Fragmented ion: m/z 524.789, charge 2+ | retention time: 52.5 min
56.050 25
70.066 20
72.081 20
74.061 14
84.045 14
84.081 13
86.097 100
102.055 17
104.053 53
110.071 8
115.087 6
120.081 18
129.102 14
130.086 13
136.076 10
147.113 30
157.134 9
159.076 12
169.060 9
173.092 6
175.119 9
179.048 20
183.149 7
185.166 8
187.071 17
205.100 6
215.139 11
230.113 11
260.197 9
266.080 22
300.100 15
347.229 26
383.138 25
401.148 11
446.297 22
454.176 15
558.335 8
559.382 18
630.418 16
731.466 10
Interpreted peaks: 72.081 (immonium V) | 74.061 (immonium T) | 84.045 (immonium E-H2O) | 84.081 (immonium K-NH3) | 86.097 (immonium L/I) | 102.055 (a1) | 104.053 (immonium M) | 129.102 (y1-H2O) | 130.086 (y1-NH3) | 147.113 (y1) | 159.076 (a2) | 169.060 (b2-H2O) | 173.092 (int TA) | 187.071 (b2) | 260.197 (y2) | 300.100 (b3-H2O) | 347.229 (y3) | 401.148 (b4-H2O) | 446.297 (y4) | 559.382 (y5) | 630.418 (y6) | 731.466 (y7)
Proposed sequence: EGMTAIVSIK (very high)
Matched intensity: 66%; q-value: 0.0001; From protein: DNA gyrase subunit B (gyrB, A0A3F3H2H0); Taxon: Fructobacillus tropaeoli; Stretches of unproven order: E1-G2

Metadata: The sample material stems from Fructobacillus tropaeoli. Experimental condition: strain: CRL 2034; material: cell-free extract; medium: MRSf; time: 24 h growth; extract: size-exclusion chromatography selenium peak fraction, trypsin digest. Protease used: trypsin. Instrument used: Q Exactive HF. Fragmentation used: HCD.